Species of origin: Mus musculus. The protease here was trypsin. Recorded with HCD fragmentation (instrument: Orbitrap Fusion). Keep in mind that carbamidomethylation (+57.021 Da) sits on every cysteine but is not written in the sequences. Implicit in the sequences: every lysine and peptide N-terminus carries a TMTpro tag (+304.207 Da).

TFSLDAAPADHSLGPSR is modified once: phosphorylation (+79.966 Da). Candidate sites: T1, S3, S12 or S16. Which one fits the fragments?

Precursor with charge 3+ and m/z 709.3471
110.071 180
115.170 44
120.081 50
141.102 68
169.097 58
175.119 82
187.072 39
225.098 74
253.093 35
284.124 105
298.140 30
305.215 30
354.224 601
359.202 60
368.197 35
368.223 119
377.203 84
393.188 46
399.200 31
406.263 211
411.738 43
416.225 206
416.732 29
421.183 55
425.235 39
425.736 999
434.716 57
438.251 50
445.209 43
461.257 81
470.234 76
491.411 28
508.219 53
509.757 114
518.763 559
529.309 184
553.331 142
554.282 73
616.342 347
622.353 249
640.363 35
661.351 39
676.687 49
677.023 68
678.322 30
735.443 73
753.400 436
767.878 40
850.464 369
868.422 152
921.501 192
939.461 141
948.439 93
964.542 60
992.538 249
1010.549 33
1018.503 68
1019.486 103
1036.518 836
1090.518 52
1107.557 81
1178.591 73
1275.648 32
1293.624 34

S3 fits b1 at 406.263 and b2 at 553.331; the alternative, T1, fails to. There is a fit between y10++ at 518.763, y7 at 753.400 and y10 at 1036.518 and S3, and none between y10++ at 518.763, y7 at 753.400 and y10 at 1036.518 and S12. There is a fit between y10++ at 518.763, y7 at 753.400 and y10 at 1036.518 and S3, and none between y10++ at 518.763, y7 at 753.400 and y10 at 1036.518 and S16. The residue carrying it is S3: TFS(ph)LDAAPADHSLGPSR.

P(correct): 99%
Peak assignments: y1 at 175.119; y3 at 359.202; y4 at 416.225; y5 at 529.309; y6 at 616.342; y7 at 753.400; y7++ at 377.203; y8 at 868.422; y8++ at 434.716; y9 at 939.461; y9++ at 470.234; y10 at 1036.518; y10++ at 518.763; y11 at 1107.557; y11++ at 554.282; y12 at 1178.591; y13 at 1293.624; b1 at 406.263; b2 at 553.331; b5 at 948.439; b6 at 1019.486; b7 at 1090.518; y4-NH3 at 399.200; y7-H2O++ at 368.197; y10-H2O at 1018.503; y10-H2O++ at 509.757; b3-H3PO4 at 622.353; b4-H3PO4 at 735.443; b5-H3PO4 at 850.464; b6-H3PO4 at 921.501; b7-H3PO4 at 992.538; b10-H3PO4 at 1275.648; precursor-H3PO4+++ at 676.687; AP-CO internal at 141.102; AP internal at 169.097; DA internal at 187.072; HS internal at 225.098; DH internal at 253.093; PAD internal at 284.124; PADH internal at 421.183; PADHS internal at 508.219; immonium H at 110.071; immonium F at 120.081; intact tag at 305.215; precursor-H3PO4+++ isotope at 677.023